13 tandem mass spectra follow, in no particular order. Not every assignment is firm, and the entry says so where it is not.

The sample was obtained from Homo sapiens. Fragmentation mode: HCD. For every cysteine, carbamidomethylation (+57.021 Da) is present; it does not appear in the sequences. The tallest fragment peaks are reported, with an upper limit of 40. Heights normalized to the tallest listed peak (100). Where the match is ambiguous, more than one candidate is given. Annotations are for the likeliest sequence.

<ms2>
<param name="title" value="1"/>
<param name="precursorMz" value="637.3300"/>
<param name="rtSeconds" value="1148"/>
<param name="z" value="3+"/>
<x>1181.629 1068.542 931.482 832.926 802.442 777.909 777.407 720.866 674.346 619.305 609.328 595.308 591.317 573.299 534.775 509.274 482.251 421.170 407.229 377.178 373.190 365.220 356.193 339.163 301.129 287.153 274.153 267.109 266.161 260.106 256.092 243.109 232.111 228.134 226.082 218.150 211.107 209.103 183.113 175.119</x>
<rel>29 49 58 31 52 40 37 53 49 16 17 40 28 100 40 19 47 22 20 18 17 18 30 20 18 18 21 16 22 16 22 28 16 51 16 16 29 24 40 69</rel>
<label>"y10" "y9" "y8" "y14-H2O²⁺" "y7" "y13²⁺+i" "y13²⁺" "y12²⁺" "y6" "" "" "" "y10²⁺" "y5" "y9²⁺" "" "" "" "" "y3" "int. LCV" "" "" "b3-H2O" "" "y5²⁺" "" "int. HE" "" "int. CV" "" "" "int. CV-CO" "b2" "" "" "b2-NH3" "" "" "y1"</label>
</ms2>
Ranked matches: {"LNQ(deam)LCVLHEKTPVSDR": "55%", "LNQLCVLHEKTPVSDR isolated at M+1": "40%"}

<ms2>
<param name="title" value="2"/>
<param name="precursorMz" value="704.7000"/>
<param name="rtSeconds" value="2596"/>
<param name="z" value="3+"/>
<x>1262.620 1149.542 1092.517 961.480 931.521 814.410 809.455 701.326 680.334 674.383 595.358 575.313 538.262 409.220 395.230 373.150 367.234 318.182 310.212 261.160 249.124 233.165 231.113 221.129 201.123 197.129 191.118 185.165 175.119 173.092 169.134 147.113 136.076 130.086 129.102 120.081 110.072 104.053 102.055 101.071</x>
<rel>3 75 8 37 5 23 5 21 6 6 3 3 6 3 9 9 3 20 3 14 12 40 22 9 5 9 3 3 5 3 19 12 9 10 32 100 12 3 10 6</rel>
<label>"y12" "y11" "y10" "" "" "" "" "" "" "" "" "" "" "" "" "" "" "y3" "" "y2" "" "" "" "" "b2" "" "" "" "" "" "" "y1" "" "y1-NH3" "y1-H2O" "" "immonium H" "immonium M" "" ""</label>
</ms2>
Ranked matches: {"TVADHRVALGLDAIACMGNK": "90%"}
Mods: only the fixed ones
Elemental formula: C88H150N28O28S2
Calculated monoisotopic mass: 2111.0616 Da
Precursor mass error: +7.8 ppm
Explained intensity: 33%
Order not fixed by the main ion series: T1-V2, A3-A8, L11-M17

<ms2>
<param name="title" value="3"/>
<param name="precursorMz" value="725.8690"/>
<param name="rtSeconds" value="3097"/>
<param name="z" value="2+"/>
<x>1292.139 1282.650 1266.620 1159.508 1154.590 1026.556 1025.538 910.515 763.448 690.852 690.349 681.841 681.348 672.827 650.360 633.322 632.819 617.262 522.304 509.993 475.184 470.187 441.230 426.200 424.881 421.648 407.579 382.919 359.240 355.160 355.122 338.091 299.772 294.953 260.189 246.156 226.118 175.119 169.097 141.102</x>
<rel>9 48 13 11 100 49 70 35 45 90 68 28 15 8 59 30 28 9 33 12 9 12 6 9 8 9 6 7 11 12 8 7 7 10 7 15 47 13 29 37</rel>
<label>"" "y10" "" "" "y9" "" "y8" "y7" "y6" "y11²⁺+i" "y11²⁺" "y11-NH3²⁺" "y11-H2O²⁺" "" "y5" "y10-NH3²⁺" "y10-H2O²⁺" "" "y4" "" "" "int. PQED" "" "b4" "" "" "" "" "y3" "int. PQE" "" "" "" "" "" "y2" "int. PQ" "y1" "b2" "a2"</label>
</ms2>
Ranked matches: {"APQEDFIQYIAR": "99%"}
Mods: none
Elemental formula: C66H99N17O20
Calculated monoisotopic mass: 1449.7252 Da
Precursor mass error: -1.2 ppm
Explained intensity: 81%
Order not fixed by the main ion series: none

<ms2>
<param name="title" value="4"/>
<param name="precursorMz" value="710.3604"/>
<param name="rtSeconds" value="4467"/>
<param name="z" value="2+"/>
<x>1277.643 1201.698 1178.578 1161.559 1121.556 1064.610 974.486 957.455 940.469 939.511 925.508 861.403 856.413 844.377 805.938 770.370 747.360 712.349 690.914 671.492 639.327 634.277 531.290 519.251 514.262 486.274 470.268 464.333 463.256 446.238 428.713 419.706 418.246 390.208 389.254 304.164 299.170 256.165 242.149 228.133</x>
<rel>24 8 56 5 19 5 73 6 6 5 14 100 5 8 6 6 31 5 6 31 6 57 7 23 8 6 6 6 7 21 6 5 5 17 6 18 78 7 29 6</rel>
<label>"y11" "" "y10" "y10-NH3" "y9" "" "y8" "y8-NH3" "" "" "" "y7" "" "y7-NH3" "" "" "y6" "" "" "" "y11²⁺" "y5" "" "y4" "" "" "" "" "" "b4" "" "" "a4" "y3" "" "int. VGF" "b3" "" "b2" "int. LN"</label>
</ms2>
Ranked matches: {"(carb)-VVGFLNIDESQR": "99%"}
Mods: carbamylation on the N-terminus
Elemental formula: C61H98N18O21
Calculated monoisotopic mass: 1418.7154 Da
Precursor mass error: -6.4 ppm
Explained intensity: 78%
Order not fixed by the main ion series: S10-R12

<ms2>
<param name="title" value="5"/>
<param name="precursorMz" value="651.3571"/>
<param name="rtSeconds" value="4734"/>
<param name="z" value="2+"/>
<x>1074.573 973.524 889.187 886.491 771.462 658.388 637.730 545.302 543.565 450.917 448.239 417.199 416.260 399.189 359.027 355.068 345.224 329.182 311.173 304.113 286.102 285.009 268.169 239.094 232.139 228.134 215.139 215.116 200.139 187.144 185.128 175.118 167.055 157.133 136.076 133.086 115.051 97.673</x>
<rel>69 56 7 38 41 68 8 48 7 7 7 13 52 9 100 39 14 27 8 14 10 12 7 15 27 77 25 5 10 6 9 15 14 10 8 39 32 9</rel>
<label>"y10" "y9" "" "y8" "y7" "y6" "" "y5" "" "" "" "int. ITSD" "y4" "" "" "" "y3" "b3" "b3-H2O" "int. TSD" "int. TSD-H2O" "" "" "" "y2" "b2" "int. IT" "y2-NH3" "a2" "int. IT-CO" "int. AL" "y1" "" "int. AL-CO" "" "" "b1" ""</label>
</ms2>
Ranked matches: {"(carb)-AITSDILEALGR": "99%"}
Mods: carbamylation on the N-terminus
Elemental formula: C55H96N16O20
Calculated monoisotopic mass: 1300.6987 Da
Precursor mass error: +0.7 ppm
Explained intensity: 70%
Order not fixed by the main ion series: none

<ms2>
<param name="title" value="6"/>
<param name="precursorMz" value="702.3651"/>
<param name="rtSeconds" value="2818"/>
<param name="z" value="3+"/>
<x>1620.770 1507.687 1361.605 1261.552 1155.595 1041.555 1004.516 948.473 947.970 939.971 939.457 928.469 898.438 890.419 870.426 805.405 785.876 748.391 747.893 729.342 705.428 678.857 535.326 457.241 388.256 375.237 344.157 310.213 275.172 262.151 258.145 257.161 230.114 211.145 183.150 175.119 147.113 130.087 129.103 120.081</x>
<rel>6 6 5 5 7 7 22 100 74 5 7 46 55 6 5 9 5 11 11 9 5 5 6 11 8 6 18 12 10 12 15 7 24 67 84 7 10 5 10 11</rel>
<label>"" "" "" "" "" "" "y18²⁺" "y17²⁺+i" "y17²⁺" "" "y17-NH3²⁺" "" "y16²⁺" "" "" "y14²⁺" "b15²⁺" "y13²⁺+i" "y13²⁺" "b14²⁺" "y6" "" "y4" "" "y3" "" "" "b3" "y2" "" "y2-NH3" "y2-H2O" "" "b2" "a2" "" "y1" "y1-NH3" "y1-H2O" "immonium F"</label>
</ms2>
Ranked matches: {"PLVGEDTERANSMGLFLQK": "99%"}
Mods: none
Elemental formula: C91H149N25O30S
Calculated monoisotopic mass: 2104.0623 Da
Precursor mass error: +5.3 ppm
Explained intensity: 75%
Order not fixed by the main ion series: G4-E5, T7-M13

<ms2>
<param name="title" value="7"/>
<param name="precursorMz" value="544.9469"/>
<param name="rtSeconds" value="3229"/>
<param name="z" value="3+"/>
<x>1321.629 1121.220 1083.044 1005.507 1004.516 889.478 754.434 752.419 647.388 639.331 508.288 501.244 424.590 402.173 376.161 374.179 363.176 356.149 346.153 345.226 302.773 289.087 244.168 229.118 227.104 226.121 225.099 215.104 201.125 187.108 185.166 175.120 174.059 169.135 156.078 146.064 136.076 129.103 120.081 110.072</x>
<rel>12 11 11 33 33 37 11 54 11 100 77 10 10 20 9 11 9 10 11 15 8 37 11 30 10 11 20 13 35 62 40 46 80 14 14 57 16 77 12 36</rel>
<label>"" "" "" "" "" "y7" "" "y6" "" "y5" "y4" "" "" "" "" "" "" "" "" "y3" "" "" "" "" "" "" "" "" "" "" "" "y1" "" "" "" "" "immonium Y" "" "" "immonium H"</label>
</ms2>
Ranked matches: {"(carb)-MDLVKNHLMYAVR": "90%"}
Mods: carbamylation on the N-terminus
Elemental formula: C71H117N21O19S2
Calculated monoisotopic mass: 1631.8276 Da
Precursor mass error: -5.3 ppm
Explained intensity: 34%
Order not fixed by the main ion series: M1-N6, A11-V12

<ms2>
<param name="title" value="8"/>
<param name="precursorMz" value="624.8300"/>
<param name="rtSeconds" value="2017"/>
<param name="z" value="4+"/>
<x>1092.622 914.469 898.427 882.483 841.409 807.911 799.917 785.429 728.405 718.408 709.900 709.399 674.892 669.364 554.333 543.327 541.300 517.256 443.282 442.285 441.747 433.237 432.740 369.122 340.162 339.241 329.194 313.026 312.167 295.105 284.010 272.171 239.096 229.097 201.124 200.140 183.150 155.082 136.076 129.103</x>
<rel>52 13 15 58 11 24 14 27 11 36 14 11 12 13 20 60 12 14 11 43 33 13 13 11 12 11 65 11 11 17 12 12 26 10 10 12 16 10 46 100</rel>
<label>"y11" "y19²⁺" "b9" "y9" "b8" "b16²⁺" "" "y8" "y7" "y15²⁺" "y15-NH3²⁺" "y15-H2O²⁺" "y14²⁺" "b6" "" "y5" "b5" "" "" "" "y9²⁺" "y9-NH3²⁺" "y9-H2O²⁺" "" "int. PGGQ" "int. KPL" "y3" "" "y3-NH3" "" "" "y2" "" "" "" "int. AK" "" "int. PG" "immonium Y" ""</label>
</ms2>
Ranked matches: {"SDKPLQGDGYSGAKPIPGGQTIGPR": "99%"}
Mods: none
Elemental formula: C108H174N32O36
Calculated monoisotopic mass: 2495.2769 Da
Precursor mass error: +5.6 ppm
Explained intensity: 66%
Order not fixed by the main ion series: S1-L5, G7-D8, G12-K14, P15-I16, G19-Q20, T21-I22, P24-R25

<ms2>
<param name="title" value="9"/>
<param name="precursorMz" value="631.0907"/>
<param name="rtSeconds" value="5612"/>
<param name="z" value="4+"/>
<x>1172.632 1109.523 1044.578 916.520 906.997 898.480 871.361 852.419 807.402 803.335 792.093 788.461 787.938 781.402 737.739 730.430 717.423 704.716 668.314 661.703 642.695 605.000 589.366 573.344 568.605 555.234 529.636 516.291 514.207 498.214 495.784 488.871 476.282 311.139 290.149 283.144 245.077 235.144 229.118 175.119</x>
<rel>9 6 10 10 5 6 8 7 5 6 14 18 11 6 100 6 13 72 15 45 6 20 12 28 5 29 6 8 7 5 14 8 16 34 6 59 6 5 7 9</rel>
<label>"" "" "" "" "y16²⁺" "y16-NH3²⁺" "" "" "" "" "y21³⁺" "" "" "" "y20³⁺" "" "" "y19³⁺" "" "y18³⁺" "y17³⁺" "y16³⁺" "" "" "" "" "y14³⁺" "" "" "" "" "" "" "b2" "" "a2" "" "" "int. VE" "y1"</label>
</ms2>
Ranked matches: {"FYVEGLPEGVPFRRPSTFGIPR": "90%"}
Mods: none
Elemental formula: C119H177N31O30
Calculated monoisotopic mass: 2520.3278 Da
Precursor mass error: +2.3 ppm
Explained intensity: 58%
Order not fixed by the main ion series: P7-E8, G9-P21

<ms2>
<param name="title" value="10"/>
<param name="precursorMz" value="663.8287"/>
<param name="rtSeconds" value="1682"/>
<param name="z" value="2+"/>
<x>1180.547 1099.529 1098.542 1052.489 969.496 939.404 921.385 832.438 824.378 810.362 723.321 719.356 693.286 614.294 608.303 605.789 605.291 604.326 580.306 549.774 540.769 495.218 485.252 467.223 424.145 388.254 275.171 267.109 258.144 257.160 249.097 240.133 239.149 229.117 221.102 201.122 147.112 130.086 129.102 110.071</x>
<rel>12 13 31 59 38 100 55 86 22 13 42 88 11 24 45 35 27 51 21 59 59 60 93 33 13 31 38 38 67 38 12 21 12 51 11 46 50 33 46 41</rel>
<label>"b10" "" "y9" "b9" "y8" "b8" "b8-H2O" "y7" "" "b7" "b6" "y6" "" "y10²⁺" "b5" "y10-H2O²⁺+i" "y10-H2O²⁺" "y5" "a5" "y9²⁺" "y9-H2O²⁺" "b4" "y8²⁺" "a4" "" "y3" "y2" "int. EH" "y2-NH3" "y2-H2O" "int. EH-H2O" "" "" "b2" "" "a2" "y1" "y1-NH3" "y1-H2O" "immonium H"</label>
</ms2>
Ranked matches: {"VEEHLDSEIQK": "99%"}
Mods: none
Elemental formula: C56H91N15O22
Calculated monoisotopic mass: 1325.6463 Da
Precursor mass error: -2.6 ppm
Explained intensity: 94%
Order not fixed by the main ion series: none

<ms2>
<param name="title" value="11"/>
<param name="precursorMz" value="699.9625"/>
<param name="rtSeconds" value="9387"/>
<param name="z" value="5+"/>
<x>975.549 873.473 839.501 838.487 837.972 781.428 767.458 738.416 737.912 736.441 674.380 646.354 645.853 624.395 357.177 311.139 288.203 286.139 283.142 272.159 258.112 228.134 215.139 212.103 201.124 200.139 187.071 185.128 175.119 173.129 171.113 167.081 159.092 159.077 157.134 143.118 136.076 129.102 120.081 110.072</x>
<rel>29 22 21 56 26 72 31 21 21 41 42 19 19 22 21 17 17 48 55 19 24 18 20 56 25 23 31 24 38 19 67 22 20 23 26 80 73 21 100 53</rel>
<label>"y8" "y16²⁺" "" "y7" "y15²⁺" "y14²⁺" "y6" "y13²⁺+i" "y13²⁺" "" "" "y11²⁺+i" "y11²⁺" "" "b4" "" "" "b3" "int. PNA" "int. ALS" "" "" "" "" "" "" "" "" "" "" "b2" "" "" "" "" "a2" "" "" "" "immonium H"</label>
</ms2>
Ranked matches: {"VADALTNAVAHVDDM(ox)PNALSALSDLHAHKLRVD": "90%"}
Mods: oxidation on M15
Elemental formula: C149H243N45O50S
Calculated monoisotopic mass: 3494.7576 Da
Precursor mass error: +5.3 ppm
Explained intensity: 48%
Order not fixed by the main ion series: V1-A2, L5-N17, A21-L22, S23-L25, H28-D33

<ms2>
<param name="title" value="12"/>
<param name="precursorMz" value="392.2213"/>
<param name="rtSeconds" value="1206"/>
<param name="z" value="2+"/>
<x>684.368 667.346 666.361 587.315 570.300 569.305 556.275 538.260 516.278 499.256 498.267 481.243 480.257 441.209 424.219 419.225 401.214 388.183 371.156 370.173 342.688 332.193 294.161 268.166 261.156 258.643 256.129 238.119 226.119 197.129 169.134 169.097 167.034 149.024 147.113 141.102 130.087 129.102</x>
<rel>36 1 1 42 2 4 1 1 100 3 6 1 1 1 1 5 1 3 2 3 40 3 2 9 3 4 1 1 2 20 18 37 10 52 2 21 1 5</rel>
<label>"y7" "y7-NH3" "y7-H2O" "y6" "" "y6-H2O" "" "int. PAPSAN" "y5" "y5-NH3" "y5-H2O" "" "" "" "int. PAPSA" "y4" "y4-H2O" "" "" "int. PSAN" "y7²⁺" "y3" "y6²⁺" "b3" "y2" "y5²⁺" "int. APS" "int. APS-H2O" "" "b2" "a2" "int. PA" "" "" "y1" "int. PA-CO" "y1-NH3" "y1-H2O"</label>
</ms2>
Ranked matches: {"VPAPSANK": "99%"}
Mods: none
Elemental formula: C34H58N10O11
Calculated monoisotopic mass: 782.4287 Da
Precursor mass error: -0.8 ppm
Explained intensity: 83%
Order not fixed by the main ion series: none

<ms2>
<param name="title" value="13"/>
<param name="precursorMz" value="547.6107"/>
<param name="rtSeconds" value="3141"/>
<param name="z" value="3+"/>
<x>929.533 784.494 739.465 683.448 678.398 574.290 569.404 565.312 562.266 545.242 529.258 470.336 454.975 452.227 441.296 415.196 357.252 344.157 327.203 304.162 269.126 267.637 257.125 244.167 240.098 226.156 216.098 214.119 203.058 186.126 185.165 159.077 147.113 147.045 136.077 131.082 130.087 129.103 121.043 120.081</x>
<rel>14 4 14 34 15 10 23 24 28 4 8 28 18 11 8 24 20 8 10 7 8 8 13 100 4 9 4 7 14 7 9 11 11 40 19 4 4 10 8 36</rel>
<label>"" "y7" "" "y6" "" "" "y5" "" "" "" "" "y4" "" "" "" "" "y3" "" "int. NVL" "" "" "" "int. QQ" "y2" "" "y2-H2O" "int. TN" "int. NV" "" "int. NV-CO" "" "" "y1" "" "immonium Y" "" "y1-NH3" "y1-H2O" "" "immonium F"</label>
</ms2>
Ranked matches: {"(carb)-SQQFCYTNVLIPK": "99%"}
Mods: carbamylation on the N-terminus
Elemental formula: C73H113N19O22S
Calculated monoisotopic mass: 1639.8028 Da
Precursor mass error: +4.5 ppm
Explained intensity: 53%
Order not fixed by the main ion series: S1-Y6